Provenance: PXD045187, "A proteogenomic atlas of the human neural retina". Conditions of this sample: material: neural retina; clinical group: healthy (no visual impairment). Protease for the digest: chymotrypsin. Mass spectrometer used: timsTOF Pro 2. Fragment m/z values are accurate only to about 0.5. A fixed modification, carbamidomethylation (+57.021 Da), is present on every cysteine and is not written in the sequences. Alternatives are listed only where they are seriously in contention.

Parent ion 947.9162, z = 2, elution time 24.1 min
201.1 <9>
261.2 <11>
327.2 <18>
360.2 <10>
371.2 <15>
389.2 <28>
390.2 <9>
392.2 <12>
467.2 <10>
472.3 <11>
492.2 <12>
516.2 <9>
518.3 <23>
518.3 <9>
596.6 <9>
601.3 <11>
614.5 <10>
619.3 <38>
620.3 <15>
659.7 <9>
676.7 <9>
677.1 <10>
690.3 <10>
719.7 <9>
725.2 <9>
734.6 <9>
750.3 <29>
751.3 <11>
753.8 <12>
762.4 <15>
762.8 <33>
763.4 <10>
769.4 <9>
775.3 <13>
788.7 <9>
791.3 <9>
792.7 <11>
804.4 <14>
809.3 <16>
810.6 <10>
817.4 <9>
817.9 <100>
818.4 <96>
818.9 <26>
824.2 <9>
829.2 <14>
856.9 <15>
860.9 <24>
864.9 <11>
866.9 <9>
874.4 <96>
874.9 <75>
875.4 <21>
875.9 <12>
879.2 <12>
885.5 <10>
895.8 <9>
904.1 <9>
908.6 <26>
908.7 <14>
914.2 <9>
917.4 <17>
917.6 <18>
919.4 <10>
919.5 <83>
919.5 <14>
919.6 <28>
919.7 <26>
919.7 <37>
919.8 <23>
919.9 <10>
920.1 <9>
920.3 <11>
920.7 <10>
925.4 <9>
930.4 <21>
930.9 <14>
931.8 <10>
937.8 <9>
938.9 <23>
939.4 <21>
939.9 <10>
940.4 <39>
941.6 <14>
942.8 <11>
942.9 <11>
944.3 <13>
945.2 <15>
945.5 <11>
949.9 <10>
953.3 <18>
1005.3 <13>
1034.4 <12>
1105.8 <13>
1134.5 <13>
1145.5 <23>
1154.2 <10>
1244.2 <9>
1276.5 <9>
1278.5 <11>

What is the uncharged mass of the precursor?
In daltons, 1893.818, from (m/z − 1.00728) × 2.

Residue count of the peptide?
Length: 16 residues.

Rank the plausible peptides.
VDTQDDDRSIMTEQLE, near certain, 99%

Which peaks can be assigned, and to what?
y2 261.2
y3 389.2
y4 518.3
y5 619.3
y6 750.3
b10 1145.5
b11 1276.5
b14(2+) 817.9
b15(2+) 874.4
y3-18 371.2
y5-18 601.3
precursor-18(2+) 938.9
y3+i 390.2
y5+i 620.3
y6+i 751.3

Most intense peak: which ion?
m/z 817.9: b14(2+), the first 14 residues (VDTQDDDRSIMTEQ), charge 2+.

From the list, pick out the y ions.
y2, y3, y4, y5 and y6.